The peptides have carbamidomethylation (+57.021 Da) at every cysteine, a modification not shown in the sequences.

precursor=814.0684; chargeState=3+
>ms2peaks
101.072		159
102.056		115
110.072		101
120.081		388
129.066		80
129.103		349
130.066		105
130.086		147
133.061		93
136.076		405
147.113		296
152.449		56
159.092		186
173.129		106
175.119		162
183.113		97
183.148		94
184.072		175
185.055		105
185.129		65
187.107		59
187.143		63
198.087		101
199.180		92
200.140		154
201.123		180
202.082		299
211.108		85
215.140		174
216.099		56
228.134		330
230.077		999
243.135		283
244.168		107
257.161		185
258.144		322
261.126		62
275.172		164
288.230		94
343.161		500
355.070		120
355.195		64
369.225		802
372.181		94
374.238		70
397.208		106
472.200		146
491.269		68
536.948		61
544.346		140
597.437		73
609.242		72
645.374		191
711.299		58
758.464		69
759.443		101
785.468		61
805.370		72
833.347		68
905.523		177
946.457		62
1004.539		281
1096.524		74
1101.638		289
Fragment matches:
| m/z | ion |
|---|---|
| 147.11 | y1 +K |
| 275.17 | y2 +Q |
| 374.24 | y3 +V |
| 244.17 | y4 2+ +L |
| 544.35 | y5 +G |
| 1004.54 | y9 |
| 230.08 | b2 +ND |
| 343.16 | b3 +I |
| 472.20 | b4 +E |
| 129.10 | y1-H2O |
| 130.09 | y1-NH3 |
| 257.16 | y2-H2O |
| 258.14 | y2-NH3 |
| 202.08 | a2 |
| 101.07 | Imm-Q |
| 102.06 | Imm-E |
| 110.07 | Imm-H |
Peptide: NDIELEELDEHVTMLDGLVQK
Confidence: probable
Also possible: none close
PTMs: none
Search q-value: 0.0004
From protein: Flagellar attachment zone protein 1 conserved domain-containing protein (TB927.1.4310, Q4GYE7)
Protein positions: 1400-1420
Measured neutral mass: 2439.183 Da

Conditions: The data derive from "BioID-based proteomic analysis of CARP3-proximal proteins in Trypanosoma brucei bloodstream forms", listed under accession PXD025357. The sample was taken from Trypanosoma brucei. Conditions of this sample: material: cells; time: bloodstream form. The peptides come from proteins digested with trypsin. Instrument | Q Exactive. Charge deconvolution was applied to those fragments whose charge was readable.